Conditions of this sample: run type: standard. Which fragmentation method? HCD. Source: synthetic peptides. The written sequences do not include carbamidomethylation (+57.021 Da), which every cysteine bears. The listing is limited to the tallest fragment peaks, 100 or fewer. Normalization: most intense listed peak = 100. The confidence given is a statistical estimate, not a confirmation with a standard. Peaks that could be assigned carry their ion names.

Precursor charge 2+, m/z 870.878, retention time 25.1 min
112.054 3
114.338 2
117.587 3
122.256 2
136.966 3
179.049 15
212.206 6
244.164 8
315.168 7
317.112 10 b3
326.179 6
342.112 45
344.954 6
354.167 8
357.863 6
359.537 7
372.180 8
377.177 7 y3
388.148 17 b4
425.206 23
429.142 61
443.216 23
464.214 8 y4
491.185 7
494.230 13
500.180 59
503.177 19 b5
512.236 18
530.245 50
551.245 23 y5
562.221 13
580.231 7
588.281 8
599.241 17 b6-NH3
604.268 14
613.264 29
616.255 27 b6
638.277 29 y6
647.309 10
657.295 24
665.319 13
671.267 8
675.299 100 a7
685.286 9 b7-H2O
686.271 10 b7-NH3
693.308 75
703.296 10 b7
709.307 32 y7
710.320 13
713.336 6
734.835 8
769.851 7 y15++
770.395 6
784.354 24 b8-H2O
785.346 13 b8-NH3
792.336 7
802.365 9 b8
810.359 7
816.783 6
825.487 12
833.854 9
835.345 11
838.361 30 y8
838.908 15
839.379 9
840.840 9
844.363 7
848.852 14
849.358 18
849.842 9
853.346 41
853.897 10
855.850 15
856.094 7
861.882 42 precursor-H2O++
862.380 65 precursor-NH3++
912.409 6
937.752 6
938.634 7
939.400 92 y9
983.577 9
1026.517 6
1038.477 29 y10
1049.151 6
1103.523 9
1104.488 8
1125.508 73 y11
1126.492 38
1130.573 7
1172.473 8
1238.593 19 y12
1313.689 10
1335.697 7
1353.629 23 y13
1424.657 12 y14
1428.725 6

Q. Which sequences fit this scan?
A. DSNADLSVTEASSSDSR, 99%

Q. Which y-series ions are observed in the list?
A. y3, y4, y5, y6, y7, y8, y9, y10, y11, y12, y13, y14 and y15.

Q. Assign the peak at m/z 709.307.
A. That's y7 at m/z 709.307, in other words the last 7 residues (ASSSDSR), charge 1+.

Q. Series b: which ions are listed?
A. b3, b4, b5, b6, b7 and b8.